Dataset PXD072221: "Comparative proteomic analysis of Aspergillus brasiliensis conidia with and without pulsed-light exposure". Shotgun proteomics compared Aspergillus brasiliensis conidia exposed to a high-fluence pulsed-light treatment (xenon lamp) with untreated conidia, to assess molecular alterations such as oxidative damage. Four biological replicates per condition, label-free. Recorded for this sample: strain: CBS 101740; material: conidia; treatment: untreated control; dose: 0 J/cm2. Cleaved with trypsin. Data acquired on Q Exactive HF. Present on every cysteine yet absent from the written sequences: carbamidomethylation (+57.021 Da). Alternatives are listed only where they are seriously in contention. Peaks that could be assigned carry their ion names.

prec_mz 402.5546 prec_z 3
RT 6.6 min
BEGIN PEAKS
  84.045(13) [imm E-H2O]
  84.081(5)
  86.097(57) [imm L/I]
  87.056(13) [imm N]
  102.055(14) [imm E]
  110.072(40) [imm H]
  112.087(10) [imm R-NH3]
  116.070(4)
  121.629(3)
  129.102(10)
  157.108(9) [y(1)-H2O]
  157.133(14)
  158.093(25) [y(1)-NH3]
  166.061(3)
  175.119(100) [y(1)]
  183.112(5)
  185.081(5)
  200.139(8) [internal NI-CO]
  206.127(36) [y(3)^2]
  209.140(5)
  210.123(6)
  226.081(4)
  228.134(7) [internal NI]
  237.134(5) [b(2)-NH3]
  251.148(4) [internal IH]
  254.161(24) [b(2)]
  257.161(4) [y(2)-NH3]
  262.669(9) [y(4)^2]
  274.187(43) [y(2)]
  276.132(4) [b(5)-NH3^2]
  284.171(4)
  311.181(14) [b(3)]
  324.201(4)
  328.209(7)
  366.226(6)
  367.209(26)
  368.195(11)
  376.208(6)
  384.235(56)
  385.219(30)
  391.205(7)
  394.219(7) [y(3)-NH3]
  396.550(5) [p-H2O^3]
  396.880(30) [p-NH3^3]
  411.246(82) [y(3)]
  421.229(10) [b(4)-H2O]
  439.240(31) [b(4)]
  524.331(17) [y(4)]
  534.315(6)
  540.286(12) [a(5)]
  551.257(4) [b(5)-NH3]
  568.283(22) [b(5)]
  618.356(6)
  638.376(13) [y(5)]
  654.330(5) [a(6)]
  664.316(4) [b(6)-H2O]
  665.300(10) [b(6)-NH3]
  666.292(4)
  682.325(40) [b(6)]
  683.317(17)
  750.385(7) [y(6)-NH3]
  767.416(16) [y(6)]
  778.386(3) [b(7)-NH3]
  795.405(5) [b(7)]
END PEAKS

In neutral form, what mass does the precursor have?
Neutral mass = 3 × (m/z − 1.00728) = 1204.642 Da.

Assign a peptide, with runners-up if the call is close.
1) RPGQENIHVR | almost certain, 99%

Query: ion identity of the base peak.
Assignment for m/z 175.119: y(1), i.e. the last residue (R), charge 1+.

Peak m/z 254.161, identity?
m/z 254.161 is assigned as b(2), that is, the first 2 residues (RP), charge 1+.